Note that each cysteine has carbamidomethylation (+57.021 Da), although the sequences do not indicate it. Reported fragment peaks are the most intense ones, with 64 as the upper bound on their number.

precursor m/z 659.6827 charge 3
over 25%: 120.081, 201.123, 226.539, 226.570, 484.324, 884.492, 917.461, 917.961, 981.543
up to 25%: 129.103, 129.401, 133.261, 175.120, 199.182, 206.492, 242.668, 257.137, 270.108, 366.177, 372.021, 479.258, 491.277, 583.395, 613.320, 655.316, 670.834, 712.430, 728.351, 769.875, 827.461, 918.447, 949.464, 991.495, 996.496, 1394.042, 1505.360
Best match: DLLSKYEFPGDEVPVIR - probable, 90%
Formula: C91H141N21O28 | Calculated monoisotopic mass: 1976.0255 Da | Intensity explained: 40% | Backbone bonds with an ion: 7 of 16 | Precursor neutral mass: 1976.026 Da | Residues whose order the peaks leave open: D1-F8, P14-I16
What each peak is:
484.324  y4
201.123  a2
884.492  y8
120.081  Imm-F
981.543  y9
583.395  y5
175.120  y1
270.108  int. PGD
996.496  b8
242.668  y4^2+
827.461  y7
491.277  y9^2+
712.430  y6

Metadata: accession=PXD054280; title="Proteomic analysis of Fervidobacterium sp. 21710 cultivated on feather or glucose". Proteins extracted by bead-beating, short SDS-PAGE migration, single band excised, cysteines alkylated, trypsin digestion; peptides analysed on Orbitrap Exploris 480 in data-dependent mode; spectral counting. Proteolysis was carried out with trypsin. Spectra were acquired on Orbitrap Exploris 480.